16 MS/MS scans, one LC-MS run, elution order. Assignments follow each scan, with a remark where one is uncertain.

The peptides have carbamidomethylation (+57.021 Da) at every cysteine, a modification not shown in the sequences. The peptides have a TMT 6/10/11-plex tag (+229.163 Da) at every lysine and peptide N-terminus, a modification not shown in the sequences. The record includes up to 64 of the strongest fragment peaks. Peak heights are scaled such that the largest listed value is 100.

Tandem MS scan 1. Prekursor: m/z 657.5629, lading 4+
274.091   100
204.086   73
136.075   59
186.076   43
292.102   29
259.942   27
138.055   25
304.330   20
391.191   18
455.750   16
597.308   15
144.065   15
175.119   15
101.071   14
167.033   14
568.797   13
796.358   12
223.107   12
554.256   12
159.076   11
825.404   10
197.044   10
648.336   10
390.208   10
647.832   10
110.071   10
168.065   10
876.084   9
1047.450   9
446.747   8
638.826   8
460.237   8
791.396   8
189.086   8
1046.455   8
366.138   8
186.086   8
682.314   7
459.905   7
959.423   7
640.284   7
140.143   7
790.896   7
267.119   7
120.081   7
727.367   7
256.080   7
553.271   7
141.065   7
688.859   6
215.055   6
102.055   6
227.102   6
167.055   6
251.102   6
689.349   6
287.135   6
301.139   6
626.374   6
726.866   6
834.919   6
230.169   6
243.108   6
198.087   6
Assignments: [(175.12, "y1 +R"), (391.19, "y3 +SQ[Deamidated]"), (554.26, "y4 +Y"), (682.31, "y5 +Q"), (796.36, "y6 +N"), (959.42, "y7 +Y"), (1046.46, "y8 +S"), (455.75, "b7++"), (568.80, "b9++ +PE"), (597.31, "b10++ +G"), (647.83, "b11++ +T"), (726.87, "b13++ +TG"), (790.90, "b14++ +Q"), (287.14, "y2-NH3"), (446.75, "b7-H2O++"), (638.83, "b11-H2O++"), (689.35, "b12-H2O++"), (825.40, "b15-H2O++"), (876.08, "precursor+++"), (101.07, "immonium Q"), (102.06, "immonium E"), (136.08, "immonium Y"), (230.17, "tag ion"), (648.34, "b11++ isotope"), (727.37, "b13++ isotope"), (791.40, "b14++ isotope"), (1047.45, "y8 isotope")]
Top candidate: RPGGEPSPEGTTGQSYNQYSQ[Deamidated]R via the M+1 peak
Estimated confidence: fairly high, 90%
Other possibilities: none in contention
Modified residues: deamidation on Q21
Explained intensity: 36%
Bond coverage: 12 of 21
Protein's organism: Homo sapiens
Residues the ladder does not order: R1-S7, P8-E9, T12-G13, S20-Q21

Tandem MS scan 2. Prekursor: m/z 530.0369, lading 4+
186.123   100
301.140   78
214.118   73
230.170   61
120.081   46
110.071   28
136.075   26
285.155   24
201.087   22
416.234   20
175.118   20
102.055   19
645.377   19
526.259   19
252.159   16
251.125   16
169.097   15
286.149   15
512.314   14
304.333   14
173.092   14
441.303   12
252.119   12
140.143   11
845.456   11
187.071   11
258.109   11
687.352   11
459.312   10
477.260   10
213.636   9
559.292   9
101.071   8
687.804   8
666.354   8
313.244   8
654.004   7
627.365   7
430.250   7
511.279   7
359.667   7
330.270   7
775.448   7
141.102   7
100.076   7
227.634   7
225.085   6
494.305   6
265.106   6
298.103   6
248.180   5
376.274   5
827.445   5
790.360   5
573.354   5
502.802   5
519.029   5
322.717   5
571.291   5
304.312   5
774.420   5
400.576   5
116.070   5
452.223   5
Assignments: no ion series assigned
Top candidate: not identified

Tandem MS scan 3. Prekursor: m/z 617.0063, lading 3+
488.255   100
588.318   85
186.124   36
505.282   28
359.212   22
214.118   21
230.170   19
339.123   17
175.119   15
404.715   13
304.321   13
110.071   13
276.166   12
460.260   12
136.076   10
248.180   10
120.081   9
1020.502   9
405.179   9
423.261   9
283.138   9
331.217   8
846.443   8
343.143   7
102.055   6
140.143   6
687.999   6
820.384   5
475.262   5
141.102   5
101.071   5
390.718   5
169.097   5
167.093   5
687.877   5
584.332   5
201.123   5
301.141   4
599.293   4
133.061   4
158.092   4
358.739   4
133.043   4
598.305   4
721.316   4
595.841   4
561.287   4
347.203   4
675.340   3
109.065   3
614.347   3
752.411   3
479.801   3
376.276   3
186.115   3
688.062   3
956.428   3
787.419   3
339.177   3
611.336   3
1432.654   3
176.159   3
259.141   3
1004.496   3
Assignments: [(175.12, "y1 +R"), (276.17, "y2 +T"), (347.20, "y3 +A"), (475.26, "y4 +Q"), (675.34, "y6 +AE"), (1004.50, "y9 +LSE"), (358.74, "b2++ +KQ[Deamidated]"), (423.26, "b3++ +E"), (479.80, "b4++ +L"), (687.88, "b8++"), (787.42, "b10++ +QA"), (158.09, "y1-NH3"), (259.14, "y2-NH3"), (614.35, "b7-H2O++"), (611.34, "precursor-NH3+++"), (101.07, "immonium Q"), (102.06, "immonium E"), (230.17, "tag ion")]
Top candidate: KQ[Deamidated]ELSEAEQATR
Estimated confidence: fairly high, 90%
Other possibilities: none in contention
Modified residues: deamidation on Q2
Explained intensity: 17%
Bond coverage: 8 of 11
Protein's organism: Homo sapiens
Residues the ladder does not order: K1-Q2, S5-E6, A7-E8

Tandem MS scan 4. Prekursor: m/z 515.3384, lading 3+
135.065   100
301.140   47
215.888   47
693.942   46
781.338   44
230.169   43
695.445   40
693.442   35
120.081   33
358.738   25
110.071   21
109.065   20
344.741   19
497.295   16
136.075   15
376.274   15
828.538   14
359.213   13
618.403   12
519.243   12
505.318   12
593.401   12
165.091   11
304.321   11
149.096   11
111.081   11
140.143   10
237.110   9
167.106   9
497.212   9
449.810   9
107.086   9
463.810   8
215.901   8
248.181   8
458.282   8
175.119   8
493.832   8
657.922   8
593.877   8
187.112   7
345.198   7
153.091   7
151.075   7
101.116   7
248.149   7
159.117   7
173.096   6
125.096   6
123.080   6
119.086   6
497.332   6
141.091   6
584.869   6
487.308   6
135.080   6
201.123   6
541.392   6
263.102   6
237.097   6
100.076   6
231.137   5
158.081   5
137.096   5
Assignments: [(376.27, "y1 +K"), (505.32, "y2 +E"), (618.40, "y3 +L"), (828.54, "y5 +PL"), (593.40, "y6++ +K"), (359.21, "b1 +E"), (358.74, "b2++ +K"), (463.81, "b4++ +PL"), (584.87, "b6++ +LE"), (487.31, "y2-H2O"), (230.17, "tag ion")]
Top candidate: EKPLLEK
Estimated confidence: medium, 70%
Other possibilities: none in contention

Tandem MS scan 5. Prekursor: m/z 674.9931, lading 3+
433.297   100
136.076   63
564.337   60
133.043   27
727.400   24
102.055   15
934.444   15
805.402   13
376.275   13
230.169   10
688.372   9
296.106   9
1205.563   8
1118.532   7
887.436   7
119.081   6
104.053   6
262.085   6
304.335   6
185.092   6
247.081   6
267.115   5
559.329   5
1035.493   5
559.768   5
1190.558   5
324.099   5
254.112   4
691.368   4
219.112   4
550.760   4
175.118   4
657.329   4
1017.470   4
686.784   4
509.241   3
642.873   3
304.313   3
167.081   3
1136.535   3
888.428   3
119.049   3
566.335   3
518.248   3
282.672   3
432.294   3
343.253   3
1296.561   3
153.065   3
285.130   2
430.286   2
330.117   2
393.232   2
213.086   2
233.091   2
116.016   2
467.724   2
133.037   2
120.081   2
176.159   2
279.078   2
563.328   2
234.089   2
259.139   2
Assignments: [(376.28, "y1 +K"), (433.30, "y2 +G"), (564.34, "y3 +M"), (282.67, "y3++"), (727.40, "y4 +Y"), (887.44, "y5 +C"), (343.25, "b1 +I"), (430.29, "b2 +S"), (559.33, "b3 +E"), (688.37, "b4 +E"), (234.09, "internal TC-CO"), (262.09, "internal TC"), (296.11, "internal CY-CO"), (324.10, "internal CY"), (102.06, "immonium E"), (104.05, "immonium M"), (133.04, "immonium C(cam)"), (136.08, "immonium Y"), (230.17, "tag ion")]
Top candidate: ISEEN[Deamidated]ETTCYMGK via the M+2 peak
Estimated confidence: fairly high, 85%
Other possibilities: ISEENETTCYMGK via the M+3 peak, very low, 5%
The extra dalton could be deamidation or an isotope peak.
Modified residues: deamidation on N5
Explained intensity: 67%
Bond coverage: 9 of 12
Protein's organism: Homo sapiens
Residues the ladder does not order: N5-T8

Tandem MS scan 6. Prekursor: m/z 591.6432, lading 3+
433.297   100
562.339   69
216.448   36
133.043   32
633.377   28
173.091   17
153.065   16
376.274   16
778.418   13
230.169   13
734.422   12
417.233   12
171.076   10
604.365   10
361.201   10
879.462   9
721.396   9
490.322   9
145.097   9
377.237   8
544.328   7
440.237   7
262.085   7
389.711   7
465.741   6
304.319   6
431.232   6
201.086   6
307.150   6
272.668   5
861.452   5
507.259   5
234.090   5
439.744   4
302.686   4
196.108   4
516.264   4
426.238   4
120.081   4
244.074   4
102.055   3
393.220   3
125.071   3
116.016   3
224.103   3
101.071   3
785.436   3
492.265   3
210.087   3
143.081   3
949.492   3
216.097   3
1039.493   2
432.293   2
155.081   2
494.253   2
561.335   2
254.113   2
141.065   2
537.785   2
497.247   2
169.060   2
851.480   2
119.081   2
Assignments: [(376.27, "y1 +K"), (433.30, "y2 +G"), (562.34, "y3 +E"), (633.38, "y4 +A"), (734.42, "y5 +T"), (377.24, "b1 +F"), (490.32, "b2 +L"), (604.37, "b3 +N"), (544.33, "y3-H2O"), (272.67, "y3-H2O++"), (145.10, "internal TA-CO"), (155.08, "internal TA-H2O"), (173.09, "internal TA"), (201.09, "internal AE"), (234.09, "internal TC-CO"), (244.07, "internal TC-H2O"), (262.09, "internal TC"), (102.06, "immonium E"), (120.08, "immonium F"), (133.04, "immonium C(cam)"), (230.17, "tag ion")]
Top candidate: FLNN[Deamidated]GTCTAEGK via the M+2 peak
Estimated confidence: fairly high, 90%
Other possibilities: none in contention
Modified residues: deamidation on N4
Explained intensity: 60%
Bond coverage: 8 of 11
Protein's organism: Homo sapiens
Residues the ladder does not order: N4-C7

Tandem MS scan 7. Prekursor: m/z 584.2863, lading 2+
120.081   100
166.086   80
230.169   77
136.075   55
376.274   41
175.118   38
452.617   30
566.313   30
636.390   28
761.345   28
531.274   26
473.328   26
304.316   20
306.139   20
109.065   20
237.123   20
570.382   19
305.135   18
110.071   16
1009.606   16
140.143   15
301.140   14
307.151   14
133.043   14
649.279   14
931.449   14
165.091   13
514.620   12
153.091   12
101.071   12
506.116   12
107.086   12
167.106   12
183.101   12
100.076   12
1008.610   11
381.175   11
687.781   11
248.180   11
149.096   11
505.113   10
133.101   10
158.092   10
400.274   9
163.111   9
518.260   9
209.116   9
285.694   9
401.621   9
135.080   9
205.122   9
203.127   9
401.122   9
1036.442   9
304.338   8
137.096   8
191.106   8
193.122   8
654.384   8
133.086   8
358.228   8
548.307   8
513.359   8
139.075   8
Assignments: [(166.09, "y1 +F"), (237.12, "y2 +A"), (358.23, "b1 +Q"), (518.26, "b2 +C"), (761.35, "b4 +QD"), (931.45, "b6 +LG"), (101.07, "immonium Q"), (120.08, "immonium F"), (133.04, "immonium C(cam)"), (230.17, "tag ion")]
Top candidate: QCQDLGAF
Estimated confidence: fairly high, 95%
Other possibilities: none in contention
Modified residues: only the fixed ones
Explained intensity: 31%
Bond coverage: 5 of 7
Protein's organism: Homo sapiens
Termini: one end was not made by the enzyme
Residues the ladder does not order: Q3-D4, L5-G6

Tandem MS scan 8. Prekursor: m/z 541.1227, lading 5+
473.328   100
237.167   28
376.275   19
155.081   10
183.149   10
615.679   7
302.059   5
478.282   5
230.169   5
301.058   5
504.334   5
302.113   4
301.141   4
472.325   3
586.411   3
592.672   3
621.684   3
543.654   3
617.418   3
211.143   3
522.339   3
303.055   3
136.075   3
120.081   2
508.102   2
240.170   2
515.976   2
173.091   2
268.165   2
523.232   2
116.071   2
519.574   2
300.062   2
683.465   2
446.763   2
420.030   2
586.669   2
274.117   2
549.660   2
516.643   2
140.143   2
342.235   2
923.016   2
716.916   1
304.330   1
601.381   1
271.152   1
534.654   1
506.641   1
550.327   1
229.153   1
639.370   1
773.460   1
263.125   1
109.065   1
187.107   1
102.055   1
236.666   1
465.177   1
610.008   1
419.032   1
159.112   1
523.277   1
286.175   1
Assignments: [(376.28, "y1 +K"), (473.33, "y2 +P"), (237.17, "y2++"), (586.41, "y3 +L"), (683.47, "y4 +P"), (342.24, "y4++"), (601.38, "b6++"), (155.08, "internal GP"), (159.11, "internal SV-CO"), (183.15, "internal PL-CO"), (187.11, "internal SV"), (211.14, "internal PL"), (268.17, "internal GPL"), (102.06, "immonium E"), (230.17, "tag ion")]
Top candidate: KLHINHN[Deamidated]NLTESVGPLPK via the M+2 peak
Estimated confidence: very low, 25%
Other possibilities: KLHINHNN[Deamidated]LTESVGPLPK via the M+2 peak, very low, 20%

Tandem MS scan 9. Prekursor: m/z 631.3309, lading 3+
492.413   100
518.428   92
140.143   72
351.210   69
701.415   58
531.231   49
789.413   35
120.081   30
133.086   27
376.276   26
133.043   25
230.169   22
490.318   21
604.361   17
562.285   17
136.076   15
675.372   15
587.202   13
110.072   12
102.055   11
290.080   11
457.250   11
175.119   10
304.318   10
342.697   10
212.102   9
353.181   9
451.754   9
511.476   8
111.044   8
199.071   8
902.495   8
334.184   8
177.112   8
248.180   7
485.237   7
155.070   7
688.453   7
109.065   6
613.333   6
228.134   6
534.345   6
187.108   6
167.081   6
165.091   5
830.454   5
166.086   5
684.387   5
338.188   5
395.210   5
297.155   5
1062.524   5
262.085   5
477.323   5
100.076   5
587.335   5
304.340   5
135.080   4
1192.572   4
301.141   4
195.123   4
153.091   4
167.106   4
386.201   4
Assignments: [(376.28, "y1 +K"), (490.32, "y2 +N"), (604.36, "y3 +N"), (701.42, "y4 +P"), (351.21, "y4++"), (830.45, "y5 +E"), (562.29, "b4"), (675.37, "b5 +L"), (789.41, "b6 +N"), (902.50, "b7 +L"), (1062.52, "b8 +C"), (587.34, "y3-NH3"), (684.39, "y4-NH3"), (342.70, "y4-NH3++"), (102.06, "immonium E"), (133.04, "immonium C(cam)"), (230.17, "tag ion")]
Top candidate: MGSGLNLCEPNNK
Estimated confidence: high, 99%
Other possibilities: none in contention
Modified residues: only the fixed ones
Explained intensity: 35%
Bond coverage: 9 of 12
Protein's organism: Homo sapiens
Termini: one end was not made by the enzyme
Residues the ladder does not order: M1-G4

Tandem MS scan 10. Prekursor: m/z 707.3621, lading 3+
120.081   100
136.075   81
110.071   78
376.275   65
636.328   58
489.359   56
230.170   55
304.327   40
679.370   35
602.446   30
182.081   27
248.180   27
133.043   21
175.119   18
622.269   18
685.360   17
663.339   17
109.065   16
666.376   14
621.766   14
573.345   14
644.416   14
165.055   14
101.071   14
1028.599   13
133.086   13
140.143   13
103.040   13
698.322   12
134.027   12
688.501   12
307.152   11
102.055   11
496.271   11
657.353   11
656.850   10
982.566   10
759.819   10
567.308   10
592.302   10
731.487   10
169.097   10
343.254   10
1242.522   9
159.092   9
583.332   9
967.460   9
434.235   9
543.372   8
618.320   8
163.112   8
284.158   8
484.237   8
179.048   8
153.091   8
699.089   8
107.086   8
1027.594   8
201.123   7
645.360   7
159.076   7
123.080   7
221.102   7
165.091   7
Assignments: [(376.28, "y1 +K"), (489.36, "y2 +L"), (602.45, "y3 +L"), (731.49, "y4 +Q[Deamidated]"), (663.34, "y9++"), (496.27, "b2 +EH"), (567.31, "b3 +A"), (284.16, "b3++"), (666.38, "b4 +V"), (967.46, "b7 +EGD"), (484.24, "b7++"), (1242.52, "b9 +CD"), (621.77, "b9++"), (759.82, "b11++ +FQ[Deamidated]"), (102.06, "immonium E"), (110.07, "immonium H"), (120.08, "immonium F"), (133.04, "immonium C(cam)"), (230.17, "tag ion"), (622.27, "b9++ isotope")]
Top candidate: EHAVEGDCDFQ[Deamidated]LLK
Estimated confidence: high, 99%
Other possibilities: none in contention
Modified residues: deamidation on Q11
Explained intensity: 45%
Bond coverage: 10 of 13
Protein's organism: Homo sapiens
Residues the ladder does not order: E1-H2, G6-D7, C8-D9

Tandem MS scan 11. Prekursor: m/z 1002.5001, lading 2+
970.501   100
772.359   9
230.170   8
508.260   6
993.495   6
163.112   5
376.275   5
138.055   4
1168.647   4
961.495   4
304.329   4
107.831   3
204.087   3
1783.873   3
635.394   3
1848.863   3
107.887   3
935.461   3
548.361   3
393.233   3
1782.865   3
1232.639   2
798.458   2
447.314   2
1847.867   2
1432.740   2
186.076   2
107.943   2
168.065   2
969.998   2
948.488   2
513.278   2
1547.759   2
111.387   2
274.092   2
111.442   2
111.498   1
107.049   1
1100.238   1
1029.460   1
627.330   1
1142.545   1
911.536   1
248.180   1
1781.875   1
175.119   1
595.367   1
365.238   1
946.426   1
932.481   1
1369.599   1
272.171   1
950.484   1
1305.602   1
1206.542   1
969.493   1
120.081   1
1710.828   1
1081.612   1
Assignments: [(376.28, "y1 +K"), (447.31, "y2 +A"), (548.36, "y3 +T"), (635.39, "y4 +S"), (798.46, "y5 +Y"), (911.54, "y6 +L"), (1232.64, "y9 +SSM[Oxidation]"), (393.23, "b1 +Y"), (508.26, "b2 +D"), (1081.61, "y8-CH4SO"), (1168.65, "y9-CH4SO"), (365.24, "a1"), (627.33, "a3"), (969.49, "precursor-CH4SO++"), (120.08, "immonium F"), (230.17, "tag ion"), (970.00, "precursor-CH4SO++ isotope"), (970.50, "precursor-CH4SO++ 2nd isotope")]
Top candidate: YDFN[Deamidated]SSM[Oxidation]LYSTAK via the M+2 peak
Estimated confidence: medium, 80%
Other possibilities: YDFNSSM[Oxidation]LYSTAK via the M+3 peak, very low, 5%
The extra dalton could be deamidation or an isotope peak.
Protein's organism: Homo sapiens

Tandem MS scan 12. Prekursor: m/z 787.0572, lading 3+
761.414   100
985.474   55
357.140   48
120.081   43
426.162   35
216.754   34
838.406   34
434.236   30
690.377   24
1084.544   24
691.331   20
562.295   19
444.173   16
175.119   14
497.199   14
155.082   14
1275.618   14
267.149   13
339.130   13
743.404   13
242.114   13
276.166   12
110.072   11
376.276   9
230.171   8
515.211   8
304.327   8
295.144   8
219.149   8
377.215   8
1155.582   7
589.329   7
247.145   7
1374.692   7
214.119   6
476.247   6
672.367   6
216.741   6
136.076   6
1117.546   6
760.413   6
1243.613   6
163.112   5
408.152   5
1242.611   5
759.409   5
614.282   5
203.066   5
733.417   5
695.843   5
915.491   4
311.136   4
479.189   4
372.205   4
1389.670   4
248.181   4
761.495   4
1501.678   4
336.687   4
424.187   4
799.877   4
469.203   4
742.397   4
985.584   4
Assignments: [(175.12, "y1 +R"), (276.17, "y2 +T"), (377.22, "y3 +T"), (434.24, "y4 +G"), (562.30, "y5 +Q"), (691.33, "y6 +E"), (838.41, "y7 +F"), (985.47, "y8 +F"), (1084.54, "y9 +V"), (1155.58, "y10 +A"), (1242.61, "y11 +S"), (799.88, "y15++"), (759.41, "b5"), (242.11, "internal PGS"), (357.14, "internal PGSD"), (424.19, "internal FFE"), (444.17, "internal PGSDS"), (515.21, "internal PGSDSA"), (120.08, "immonium F"), (230.17, "tag ion"), (760.41, "b5 isotope"), (761.41, "b5 2nd isotope"), (1243.61, "y11 isotope")]
Top candidate: EN[Deamidated]LTAPGSDSAVFFEQGTTR via the M+2 peak
Estimated confidence: fairly high, 90%
Other possibilities: none in contention
Modified residues: deamidation on N2
Explained intensity: 58%
Bond coverage: 12 of 19
Protein's organism: Homo sapiens
Residues the ladder does not order: E1-A5, P6-D9

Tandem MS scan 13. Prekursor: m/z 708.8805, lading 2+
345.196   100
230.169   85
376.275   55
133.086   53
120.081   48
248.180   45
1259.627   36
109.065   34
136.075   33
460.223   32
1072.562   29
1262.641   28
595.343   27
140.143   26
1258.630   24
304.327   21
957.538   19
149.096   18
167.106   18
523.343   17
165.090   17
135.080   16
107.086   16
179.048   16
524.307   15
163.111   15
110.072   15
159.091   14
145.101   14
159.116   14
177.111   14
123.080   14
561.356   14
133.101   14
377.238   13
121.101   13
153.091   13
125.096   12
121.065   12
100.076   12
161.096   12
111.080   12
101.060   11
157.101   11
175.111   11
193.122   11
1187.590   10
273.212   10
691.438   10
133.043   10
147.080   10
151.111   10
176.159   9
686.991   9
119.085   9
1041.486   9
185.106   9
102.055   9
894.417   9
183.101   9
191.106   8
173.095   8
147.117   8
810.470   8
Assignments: [(376.28, "y1 +K"), (523.34, "y2 +F"), (810.47, "y4 +TW"), (957.54, "y5 +F"), (1072.56, "y6 +D"), (345.20, "b1 +N[Deamidated]"), (460.22, "b2 +D"), (894.42, "b5 +FTW"), (1041.49, "b6 +F"), (120.08, "immonium F"), (159.09, "immonium W"), (230.17, "tag ion")]
Top candidate: N[Deamidated]DFTWFK
Estimated confidence: high, 98%
Other possibilities: none in contention
Modified residues: deamidation on N1
Explained intensity: 34%
Bond coverage: 5 of 6
Protein's organism: Homo sapiens
Residues the ladder does not order: T4-W5

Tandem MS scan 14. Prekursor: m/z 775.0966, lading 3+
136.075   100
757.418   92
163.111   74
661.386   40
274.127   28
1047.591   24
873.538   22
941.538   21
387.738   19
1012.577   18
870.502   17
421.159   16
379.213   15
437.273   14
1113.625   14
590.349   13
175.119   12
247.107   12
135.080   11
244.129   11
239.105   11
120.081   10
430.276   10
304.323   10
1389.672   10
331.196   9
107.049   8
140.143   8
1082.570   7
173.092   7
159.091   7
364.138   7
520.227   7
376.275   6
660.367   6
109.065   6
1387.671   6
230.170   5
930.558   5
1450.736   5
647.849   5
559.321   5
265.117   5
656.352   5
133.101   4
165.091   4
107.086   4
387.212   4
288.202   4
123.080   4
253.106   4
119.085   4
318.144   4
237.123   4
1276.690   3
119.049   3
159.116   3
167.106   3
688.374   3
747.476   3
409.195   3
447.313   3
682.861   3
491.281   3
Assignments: [(175.12, "y1 +R"), (288.20, "y2 +L"), (430.28, "y4 +AA"), (559.32, "y5 +E"), (660.37, "y6 +T"), (757.42, "y7 +P"), (379.21, "y7++"), (870.50, "y8 +L"), (941.54, "y9 +A"), (1012.58, "y10 +A"), (1113.63, "y11 +T"), (1276.69, "y12 +Y"), (491.28, "b3 +GFG"), (590.35, "b4 +V"), (661.39, "b5 +A"), (873.54, "b7 +IV"), (930.56, "b8 +G"), (173.09, "internal TA"), (237.12, "internal YT-CO"), (244.13, "internal TAA"), (247.11, "internal YT-H2O"), (265.12, "internal YT"), (120.08, "immonium F"), (136.08, "immonium Y"), (230.17, "tag ion")]
Top candidate: GFGVAIVGN[Deamidated]YTAALPTEAALR via the M+2 peak
Estimated confidence: medium, 75%
Other possibilities: GFGVAIVGNYTAALPTEAALR via the M+3 peak, very low, 15%
The extra dalton could be deamidation or an isotope peak.
Protein's organism: Homo sapiens

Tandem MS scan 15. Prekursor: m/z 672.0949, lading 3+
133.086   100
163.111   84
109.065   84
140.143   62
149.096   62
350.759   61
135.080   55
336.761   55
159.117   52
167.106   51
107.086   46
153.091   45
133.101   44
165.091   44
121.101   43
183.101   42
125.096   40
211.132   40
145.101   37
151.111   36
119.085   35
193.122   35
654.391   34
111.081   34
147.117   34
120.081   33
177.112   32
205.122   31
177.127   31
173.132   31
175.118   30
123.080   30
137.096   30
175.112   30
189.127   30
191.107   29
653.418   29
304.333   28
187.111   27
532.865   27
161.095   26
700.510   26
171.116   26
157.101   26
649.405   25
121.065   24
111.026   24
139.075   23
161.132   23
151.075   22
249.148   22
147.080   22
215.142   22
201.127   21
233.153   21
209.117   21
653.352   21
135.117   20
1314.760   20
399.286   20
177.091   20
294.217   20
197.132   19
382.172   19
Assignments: [(175.12, "y1 +R"), (649.41, "y5"), (294.22, "b1++ +K"), (700.51, "b2 +L"), (350.76, "b2++"), (399.29, "b3++ +P"), (532.87, "b6++ +PGL"), (120.08, "immonium F")]
Top candidate: KLPPGLLAN[Deamidated]FTLLR via the M+2 peak
Estimated confidence: very low, 30%
Other possibilities: none in contention

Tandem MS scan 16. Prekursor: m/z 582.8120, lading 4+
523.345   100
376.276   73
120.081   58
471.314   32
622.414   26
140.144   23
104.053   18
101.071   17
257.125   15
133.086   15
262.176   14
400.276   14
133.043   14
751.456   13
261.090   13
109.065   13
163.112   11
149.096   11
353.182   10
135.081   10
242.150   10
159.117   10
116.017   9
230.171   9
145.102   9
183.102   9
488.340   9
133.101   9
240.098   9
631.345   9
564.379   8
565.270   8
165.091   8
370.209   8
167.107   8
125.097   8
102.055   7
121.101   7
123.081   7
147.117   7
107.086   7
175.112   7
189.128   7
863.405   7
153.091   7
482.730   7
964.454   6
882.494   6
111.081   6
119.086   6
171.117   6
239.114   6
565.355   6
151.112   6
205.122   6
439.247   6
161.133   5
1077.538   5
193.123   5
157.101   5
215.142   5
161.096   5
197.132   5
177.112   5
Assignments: [(376.28, "y1 +K"), (523.35, "y2 +F"), (262.18, "y2++"), (622.41, "y3 +V"), (751.46, "y4 +E"), (882.49, "y5 +M"), (400.28, "b2 +LG"), (471.31, "b3 +A"), (631.35, "b4 +C"), (242.15, "internal LQ"), (257.13, "internal QQ"), (261.09, "internal ME"), (370.21, "internal LQQ"), (101.07, "immonium Q"), (102.06, "immonium E"), (104.05, "immonium M"), (120.08, "immonium F"), (133.04, "immonium C(cam)"), (230.17, "tag ion")]
Top candidate: LGACN[Deamidated]DTLQQLMEVFK via the M+2 peak
Estimated confidence: low, 45%
Other possibilities: LGACNDTLQ[Deamidated]QLMEVFK via the M+2 peak, very low, 20%; LGACNDTLQQ[Deamidated]LMEVFK via the M+2 peak, very low, 15%; LGACNDTLQQLMEVFK via the M+3 peak, very low, 10%
The extra dalton could be deamidation or an isotope peak.
Protein's organism: Homo sapiens

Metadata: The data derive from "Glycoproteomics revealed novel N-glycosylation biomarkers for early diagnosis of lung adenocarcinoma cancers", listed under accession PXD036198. The sample originates from Homo sapiens. The study asked whether plasma protein N-glycosylation sites can serve as biomarkers for early diagnosis of lung adenocarcinoma. Plasma from stage I lung adenocarcinoma patients and healthy controls was TMT-labelled, enriched for N-glycopeptides and analysed by LC-MS/MS. Only a few fraction runs of one multiplexed set are deposited here. Recorded for this sample: material: blood plasma; extract: HILIC-enriched N-glycopeptides, deglycosylated with PNGase F; mixed groups: stage I lung adenocarcinoma and healthy controls. The proteins were cleaved with trypsin. Mass spectrometer: Q Exactive HF. Fragmentation method: HCD.